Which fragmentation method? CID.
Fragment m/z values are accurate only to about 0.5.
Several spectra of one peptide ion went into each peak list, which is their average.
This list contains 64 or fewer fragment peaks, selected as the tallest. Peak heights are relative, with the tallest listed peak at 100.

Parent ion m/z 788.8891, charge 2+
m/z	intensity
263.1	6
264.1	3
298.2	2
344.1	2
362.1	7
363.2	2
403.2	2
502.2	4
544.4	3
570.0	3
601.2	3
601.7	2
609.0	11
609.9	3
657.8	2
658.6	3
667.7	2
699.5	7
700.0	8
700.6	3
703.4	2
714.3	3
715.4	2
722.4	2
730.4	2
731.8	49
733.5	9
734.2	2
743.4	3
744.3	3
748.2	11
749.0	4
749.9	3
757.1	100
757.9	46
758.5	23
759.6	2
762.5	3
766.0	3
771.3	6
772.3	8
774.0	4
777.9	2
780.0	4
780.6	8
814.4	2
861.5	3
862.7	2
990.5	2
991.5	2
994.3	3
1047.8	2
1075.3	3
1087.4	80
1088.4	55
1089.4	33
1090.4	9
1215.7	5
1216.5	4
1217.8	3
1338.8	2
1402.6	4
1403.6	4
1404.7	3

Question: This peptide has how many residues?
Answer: Residue count: 13.

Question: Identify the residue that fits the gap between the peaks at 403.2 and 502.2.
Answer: Gap 99.0: valine (V), residue mass 99.1.

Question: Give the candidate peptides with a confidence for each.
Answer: DM[+15.9949]VKPEEMVVLDR [firm]

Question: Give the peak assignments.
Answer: 263.1 -> b_2, 344.1 -> b_3-H2O, 362.1 -> b_3, 363.2 -> b_3 isotope, 403.2 -> y_3, 502.2 -> y_4, 544.4 -> y_9^2, 601.2 -> y_5, 657.8 -> y_11^2, 714.3 -> y_6-H2O, 731.8 -> y_12^2, 780.0 -> precursor-H2O^2, 861.5 -> y_7, 1075.3 -> b_9, 1087.4 -> y_9, 1088.4 -> y_9 isotope, 1215.7 -> y_10, 1216.5 -> y_10 isotope, 1402.6 -> b_12, 1403.6 -> b_12 isotope

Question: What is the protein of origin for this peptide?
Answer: Isoleucine--tRNA ligase (ileS, P00956), residues 674 to 686.